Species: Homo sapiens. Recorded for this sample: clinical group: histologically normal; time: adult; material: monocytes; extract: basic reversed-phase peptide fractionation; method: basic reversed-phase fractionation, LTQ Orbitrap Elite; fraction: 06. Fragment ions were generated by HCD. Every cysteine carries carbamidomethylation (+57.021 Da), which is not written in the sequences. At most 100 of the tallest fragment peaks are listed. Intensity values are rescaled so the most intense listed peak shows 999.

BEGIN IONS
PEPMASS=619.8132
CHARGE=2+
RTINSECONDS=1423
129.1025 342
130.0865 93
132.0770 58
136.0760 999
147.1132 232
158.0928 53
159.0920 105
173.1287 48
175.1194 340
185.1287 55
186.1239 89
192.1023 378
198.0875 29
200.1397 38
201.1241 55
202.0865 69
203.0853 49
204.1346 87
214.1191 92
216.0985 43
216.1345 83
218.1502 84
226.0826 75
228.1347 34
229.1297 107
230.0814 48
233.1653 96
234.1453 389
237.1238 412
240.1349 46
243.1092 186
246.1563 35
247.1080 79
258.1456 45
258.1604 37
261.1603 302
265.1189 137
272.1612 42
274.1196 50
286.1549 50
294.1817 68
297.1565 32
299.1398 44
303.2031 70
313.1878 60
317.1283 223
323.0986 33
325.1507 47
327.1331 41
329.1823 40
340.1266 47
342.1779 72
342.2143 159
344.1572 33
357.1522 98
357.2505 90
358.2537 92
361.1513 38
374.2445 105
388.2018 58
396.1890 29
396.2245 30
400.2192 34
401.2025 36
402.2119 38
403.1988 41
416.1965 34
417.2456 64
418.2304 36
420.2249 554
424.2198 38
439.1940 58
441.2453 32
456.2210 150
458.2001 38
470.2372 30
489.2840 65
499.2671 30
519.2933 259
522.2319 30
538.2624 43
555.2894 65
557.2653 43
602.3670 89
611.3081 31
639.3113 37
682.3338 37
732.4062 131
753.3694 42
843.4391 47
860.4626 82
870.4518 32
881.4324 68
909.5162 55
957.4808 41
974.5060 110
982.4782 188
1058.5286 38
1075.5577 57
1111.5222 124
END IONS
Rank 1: YTNQNVVWSK (confident, 99%)
Mods: none | Calculated monoisotopic mass: 1237.6091 Da | Error: +2.2 ppm | Intensity explained: 48% | Species: Homo sapiens | Stretches of unproven order: N5-V6
Ion assignments: 129.10 is y1-H2O+ | 130.09 is y1-NH3+ | 136.08 is Imm-Y | 147.11 is y1+ | 159.09 is Imm-W | 216.13 is y2-H2O+ | 234.15 is y2+ | 237.12 is a2+ | 247.11 is b2-H2O+ | 265.12 is b2+ | 313.19 is internal-NVV | 342.18 is internal-QNV | 344.16 is internal-TNQ | 357.15 is internal-NQN | 361.15 is b3-H2O+ | 402.21 is y3-H2O+ | 403.20 is y3-NH3+ | 420.22 is y3+ | 441.25 is internal-QNVV | 456.22 is internal-NQNV | 458.20 is internal-TNQN | 499.27 is internal-NVVW | 519.29 is y4+ | 732.41 is y6+ | 843.44 is y7-NH3+ | 860.46 is y7+ | 957.48 is y8-NH3+ | 974.51 is y8+ | 1058.53 is y9-NH3+ | 1075.56 is y9+